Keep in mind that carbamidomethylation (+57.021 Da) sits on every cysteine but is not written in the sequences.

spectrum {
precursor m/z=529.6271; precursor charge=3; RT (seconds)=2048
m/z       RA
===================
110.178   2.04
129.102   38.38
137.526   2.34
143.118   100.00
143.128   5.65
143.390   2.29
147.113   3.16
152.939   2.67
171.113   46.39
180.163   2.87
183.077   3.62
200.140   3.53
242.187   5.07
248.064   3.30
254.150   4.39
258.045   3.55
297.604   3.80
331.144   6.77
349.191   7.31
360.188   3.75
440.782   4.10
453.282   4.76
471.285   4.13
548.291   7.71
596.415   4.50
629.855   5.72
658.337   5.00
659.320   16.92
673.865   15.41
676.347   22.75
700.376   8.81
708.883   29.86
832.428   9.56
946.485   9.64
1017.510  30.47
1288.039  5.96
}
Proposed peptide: AVASLKANGVQAQMAK
Assignment confidence: very strong, 99%
Close rivals: -
Modifications: none; Formula: C67H119N21O21S; Calculated monoisotopic mass: 1585.8610 Da; Mass error: -1.0 ppm; Measured neutral mass: 1585.859 Da; Residues the ladder does not order: A1-V2, A3-S4, L5-K6, G9-V10, A12-Q13, M14-A15
Peak identities: y1 +K (147.113), y3 +MA (349.191), y5 +AQ (548.291), y6 +Q (676.347), y8 +GV (832.428), y9 +N (946.485), y10 +A (1017.510), y12++ +LK (629.855), y14++ +AS (708.883), b2 +AV (171.113), y1-H2O (129.102), y2-H2O (200.140), y6-NH3 (659.320), y14-NH3++ (700.376), a2 (143.118), internal-LK (242.187), internal-AQM (331.144)

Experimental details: Sample organism: Homo sapiens. Cleavage enzyme: trypsin. Fragmentation by HCD.